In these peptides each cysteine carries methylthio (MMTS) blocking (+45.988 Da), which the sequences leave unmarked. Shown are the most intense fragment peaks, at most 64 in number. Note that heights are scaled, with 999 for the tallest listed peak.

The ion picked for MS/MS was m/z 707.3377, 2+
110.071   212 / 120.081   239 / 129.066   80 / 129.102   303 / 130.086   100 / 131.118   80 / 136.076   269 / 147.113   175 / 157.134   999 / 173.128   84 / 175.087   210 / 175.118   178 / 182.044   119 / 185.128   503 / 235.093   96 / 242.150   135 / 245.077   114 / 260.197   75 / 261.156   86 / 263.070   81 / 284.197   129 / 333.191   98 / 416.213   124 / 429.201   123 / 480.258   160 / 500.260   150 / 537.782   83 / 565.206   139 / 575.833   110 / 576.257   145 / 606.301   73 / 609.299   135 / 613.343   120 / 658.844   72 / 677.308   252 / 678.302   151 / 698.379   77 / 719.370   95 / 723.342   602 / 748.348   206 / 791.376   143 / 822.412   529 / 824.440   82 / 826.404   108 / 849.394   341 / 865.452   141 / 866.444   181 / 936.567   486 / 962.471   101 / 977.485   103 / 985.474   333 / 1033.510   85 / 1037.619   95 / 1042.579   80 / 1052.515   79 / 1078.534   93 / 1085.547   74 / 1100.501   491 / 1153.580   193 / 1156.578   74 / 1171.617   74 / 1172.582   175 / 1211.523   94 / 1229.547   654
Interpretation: AIEDYVNEFSAR [0.99]
Elemental formula: C62H92N16O22; Matched intensity: 46%; Cleavages seen: 9 of 11; Source protein: Complement component C9 (C9, Q62930); Species: Rattus norvegicus; Residues whose order the peaks leave open: A1-I2, S10-A11
Fragment assignments: 120.081 -> F immonium, 136.076 -> Y immonium, 157.134 -> a2, 175.118 -> y1, 185.128 -> b2, 245.077 -> ED internal, 333.191 -> y3, 429.201 -> b4, 480.258 -> y4, 609.299 -> y5, 723.342 -> y6, 822.412 -> y7, 985.474 -> y8, 1100.501 -> y9, 1211.523 -> y10-H2O, 1229.547 -> y10

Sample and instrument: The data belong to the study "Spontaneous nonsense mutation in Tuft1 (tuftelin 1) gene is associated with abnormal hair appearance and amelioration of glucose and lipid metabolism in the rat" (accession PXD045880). The analysed material came from Rattus norvegicus. Sample conditions: strain: BXH6 recombinant inbred; material: liver; genotype: wild type. Digest: trypsin. For these measurements the instrument was Orbitrap Exploris 480 and fragmentation was done by HCD.